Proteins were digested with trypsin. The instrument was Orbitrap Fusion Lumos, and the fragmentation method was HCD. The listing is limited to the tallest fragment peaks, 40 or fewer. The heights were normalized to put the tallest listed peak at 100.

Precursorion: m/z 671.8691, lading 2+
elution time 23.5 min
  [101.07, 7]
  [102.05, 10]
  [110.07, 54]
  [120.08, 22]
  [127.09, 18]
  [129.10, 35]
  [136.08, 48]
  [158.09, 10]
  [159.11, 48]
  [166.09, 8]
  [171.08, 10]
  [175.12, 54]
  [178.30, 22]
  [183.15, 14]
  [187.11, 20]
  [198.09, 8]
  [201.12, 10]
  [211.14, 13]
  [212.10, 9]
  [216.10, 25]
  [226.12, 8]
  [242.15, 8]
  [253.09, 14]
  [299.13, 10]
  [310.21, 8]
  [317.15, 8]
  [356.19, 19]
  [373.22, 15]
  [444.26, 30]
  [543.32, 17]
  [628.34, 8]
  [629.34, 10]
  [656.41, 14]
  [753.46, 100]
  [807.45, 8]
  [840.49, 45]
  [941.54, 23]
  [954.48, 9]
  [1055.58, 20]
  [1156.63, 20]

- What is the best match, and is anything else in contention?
  SVTNTSPLVAPTR
Conf.: confident

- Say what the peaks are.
  y1-17 158.09, a2 159.11, y1 175.12, int PL-28 183.15, b2 187.11, int TN-18 198.09, int VT 201.12, int PL 211.14, int TN 216.10, int TNT-18 299.13, int PLV 310.21, int TNT 317.15, y3-17 356.19, y3 373.22, y4 444.26, y5 543.32, y6 656.41, y7 753.46, y8 840.49, y9 941.54, y10 1055.58, y11 1156.63

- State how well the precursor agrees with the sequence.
  That is an error of -1.2 ppm, since the calculated m/z is 671.8699.